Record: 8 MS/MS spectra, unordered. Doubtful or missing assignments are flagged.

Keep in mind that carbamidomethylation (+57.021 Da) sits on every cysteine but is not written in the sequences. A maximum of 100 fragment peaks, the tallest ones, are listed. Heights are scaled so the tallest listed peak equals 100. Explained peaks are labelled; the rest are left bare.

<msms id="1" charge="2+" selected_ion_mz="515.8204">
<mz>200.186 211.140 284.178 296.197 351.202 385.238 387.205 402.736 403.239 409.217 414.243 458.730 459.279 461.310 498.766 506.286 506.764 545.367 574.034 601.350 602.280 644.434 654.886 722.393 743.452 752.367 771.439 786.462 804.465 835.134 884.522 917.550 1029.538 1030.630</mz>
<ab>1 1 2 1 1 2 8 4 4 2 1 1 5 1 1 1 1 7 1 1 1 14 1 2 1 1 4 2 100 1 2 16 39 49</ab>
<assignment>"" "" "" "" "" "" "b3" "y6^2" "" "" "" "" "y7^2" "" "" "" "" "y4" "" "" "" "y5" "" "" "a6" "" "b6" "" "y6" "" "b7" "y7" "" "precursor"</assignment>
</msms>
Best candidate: LICVK[hydroxyisobutyryl]ALK
Reliability: probable, 85%
Molecular formula: C47H87N11O12S | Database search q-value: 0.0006

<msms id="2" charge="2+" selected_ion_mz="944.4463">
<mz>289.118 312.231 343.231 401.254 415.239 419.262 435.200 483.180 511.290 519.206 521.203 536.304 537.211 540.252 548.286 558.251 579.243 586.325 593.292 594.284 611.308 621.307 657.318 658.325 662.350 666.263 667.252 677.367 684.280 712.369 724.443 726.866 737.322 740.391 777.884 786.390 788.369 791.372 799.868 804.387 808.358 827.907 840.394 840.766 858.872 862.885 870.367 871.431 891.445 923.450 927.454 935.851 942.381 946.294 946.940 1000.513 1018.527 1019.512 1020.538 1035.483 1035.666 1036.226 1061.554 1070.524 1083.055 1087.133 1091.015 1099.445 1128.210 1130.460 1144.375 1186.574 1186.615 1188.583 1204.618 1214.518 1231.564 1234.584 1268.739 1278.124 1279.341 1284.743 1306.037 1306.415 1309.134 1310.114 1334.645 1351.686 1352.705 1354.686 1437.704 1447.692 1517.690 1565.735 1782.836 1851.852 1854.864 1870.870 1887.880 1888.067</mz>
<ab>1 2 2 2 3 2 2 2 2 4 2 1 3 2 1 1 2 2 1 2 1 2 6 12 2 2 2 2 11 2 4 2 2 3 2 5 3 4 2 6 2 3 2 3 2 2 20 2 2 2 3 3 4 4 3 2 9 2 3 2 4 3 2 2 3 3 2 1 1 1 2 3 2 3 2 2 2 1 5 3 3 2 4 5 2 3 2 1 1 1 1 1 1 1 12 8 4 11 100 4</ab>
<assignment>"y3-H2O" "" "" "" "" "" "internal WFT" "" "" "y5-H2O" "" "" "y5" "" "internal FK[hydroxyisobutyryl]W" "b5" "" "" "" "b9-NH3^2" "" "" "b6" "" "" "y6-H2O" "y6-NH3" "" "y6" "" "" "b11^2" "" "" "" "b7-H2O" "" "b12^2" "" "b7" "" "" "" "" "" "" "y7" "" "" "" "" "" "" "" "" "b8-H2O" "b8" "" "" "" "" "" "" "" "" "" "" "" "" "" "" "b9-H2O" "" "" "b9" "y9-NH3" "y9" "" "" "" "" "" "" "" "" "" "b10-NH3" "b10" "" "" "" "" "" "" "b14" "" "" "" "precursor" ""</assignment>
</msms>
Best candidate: ENKDAVFK[hydroxyisobutyryl]WFTENSS
Reliability: probable, 90%
Molecular formula: C85H122N20O29 | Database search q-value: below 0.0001

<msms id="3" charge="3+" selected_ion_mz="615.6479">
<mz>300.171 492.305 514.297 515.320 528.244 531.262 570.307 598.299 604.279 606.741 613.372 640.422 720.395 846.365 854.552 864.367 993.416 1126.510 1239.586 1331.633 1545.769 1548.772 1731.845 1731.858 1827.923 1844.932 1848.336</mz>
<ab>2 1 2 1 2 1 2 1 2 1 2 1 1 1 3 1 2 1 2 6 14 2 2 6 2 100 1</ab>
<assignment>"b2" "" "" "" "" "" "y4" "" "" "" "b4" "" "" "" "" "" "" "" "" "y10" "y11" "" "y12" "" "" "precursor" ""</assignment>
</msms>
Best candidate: LWK[hydroxyisobutyryl]VCVEHHTFFR
Reliability: uncertain, 40%

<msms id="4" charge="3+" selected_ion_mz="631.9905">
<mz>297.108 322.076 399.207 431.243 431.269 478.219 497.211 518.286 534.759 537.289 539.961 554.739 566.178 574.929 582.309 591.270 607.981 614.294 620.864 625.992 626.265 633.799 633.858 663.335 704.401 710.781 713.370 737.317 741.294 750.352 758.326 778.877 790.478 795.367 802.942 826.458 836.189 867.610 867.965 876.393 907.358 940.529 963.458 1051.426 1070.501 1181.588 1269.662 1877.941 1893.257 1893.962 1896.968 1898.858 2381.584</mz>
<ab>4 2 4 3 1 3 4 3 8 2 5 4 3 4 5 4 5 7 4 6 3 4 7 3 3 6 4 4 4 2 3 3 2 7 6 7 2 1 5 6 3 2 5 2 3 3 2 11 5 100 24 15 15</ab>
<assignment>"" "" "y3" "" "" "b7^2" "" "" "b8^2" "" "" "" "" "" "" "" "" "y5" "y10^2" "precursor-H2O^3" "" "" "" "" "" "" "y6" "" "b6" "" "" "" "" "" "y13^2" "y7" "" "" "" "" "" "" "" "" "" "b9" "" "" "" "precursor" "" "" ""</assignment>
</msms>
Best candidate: CENLHSK[hydroxyisobutyryl]LIVSQHSR
Reliability: probable, 90%
Molecular formula: C79H132N26O26S | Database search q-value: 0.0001

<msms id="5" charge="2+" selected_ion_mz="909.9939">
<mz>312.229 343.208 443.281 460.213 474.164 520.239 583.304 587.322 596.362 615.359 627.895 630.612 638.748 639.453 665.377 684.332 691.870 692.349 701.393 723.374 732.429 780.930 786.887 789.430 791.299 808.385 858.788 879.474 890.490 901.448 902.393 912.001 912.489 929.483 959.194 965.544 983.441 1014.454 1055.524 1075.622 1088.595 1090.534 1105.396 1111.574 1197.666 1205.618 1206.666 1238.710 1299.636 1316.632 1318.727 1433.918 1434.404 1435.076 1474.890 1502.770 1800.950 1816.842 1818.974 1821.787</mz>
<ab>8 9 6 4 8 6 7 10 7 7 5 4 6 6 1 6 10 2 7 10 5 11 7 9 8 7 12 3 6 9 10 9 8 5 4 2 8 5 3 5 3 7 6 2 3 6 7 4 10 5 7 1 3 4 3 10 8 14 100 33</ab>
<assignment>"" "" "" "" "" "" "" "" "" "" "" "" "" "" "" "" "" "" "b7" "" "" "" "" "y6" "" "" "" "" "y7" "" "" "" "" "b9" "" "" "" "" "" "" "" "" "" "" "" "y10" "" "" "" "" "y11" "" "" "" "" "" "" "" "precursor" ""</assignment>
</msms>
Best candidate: TASQLLSDLTDKEALK[hydroxyisobutyryl]
Reliability: outside chance, 35%
Lower-ranked matches: TASQLLSDLTDK[hydroxyisobutyryl]EALK - outside chance, 5%
The peaks do not settle the modification site.

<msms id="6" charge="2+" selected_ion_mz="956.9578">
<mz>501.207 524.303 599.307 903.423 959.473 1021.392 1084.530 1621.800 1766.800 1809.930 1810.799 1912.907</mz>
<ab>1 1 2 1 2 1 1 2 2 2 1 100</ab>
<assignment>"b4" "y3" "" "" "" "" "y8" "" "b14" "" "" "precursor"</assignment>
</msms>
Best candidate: YEHALSQCSVDVYK[hydroxyisobutyryl]K
Reliability: outside chance, 35%

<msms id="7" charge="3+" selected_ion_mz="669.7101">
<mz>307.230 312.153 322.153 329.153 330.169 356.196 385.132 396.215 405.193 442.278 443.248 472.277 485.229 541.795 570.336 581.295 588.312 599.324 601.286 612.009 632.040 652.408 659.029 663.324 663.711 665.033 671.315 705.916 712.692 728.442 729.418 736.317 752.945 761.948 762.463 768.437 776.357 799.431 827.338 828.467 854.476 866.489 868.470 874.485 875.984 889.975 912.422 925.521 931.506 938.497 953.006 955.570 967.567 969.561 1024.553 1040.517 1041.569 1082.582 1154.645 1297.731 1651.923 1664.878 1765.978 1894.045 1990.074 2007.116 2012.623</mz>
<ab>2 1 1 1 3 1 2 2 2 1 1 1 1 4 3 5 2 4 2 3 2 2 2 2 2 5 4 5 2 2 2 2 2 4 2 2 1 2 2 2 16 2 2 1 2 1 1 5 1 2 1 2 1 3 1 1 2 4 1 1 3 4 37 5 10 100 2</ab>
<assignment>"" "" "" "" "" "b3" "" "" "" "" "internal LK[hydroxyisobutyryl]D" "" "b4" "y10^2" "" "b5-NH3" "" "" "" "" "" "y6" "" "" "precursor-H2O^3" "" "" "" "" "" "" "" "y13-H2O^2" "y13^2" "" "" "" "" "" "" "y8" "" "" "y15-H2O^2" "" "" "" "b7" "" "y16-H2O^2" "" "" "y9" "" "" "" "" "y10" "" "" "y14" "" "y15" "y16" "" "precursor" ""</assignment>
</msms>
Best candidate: LQNEILK[hydroxyisobutyryl]DLSDGIHVVK
Reliability: probable, 90%
Molecular formula: C89H151N23O29 | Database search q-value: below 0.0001

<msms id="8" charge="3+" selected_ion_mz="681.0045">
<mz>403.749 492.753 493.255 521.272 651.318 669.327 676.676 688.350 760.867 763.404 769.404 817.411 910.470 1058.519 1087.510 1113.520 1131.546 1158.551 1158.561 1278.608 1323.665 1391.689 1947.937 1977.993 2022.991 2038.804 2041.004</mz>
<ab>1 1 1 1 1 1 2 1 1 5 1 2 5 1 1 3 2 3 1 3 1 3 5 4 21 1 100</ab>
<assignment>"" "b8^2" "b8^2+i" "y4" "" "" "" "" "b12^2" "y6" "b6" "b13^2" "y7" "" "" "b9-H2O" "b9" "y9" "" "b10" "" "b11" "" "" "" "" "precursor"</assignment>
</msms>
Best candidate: KPEEAK[hydroxyisobutyryl]NTM[Oxidation]FLEICTK
Reliability: favoured, 65%
Lower-ranked matches: K[hydroxyisobutyryl]PEEAKNTM[Oxidation]FLEICTK - outside chance, 20%
The peaks do not settle the modification site.

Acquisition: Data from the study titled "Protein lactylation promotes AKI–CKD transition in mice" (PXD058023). organism=Mus musculus. Proteolytic enzyme: trypsin. These spectra were measured on timsTOF Pro. Peaks come from MaxQuant's processed lists, in which most multiply charged fragments are given as 1+.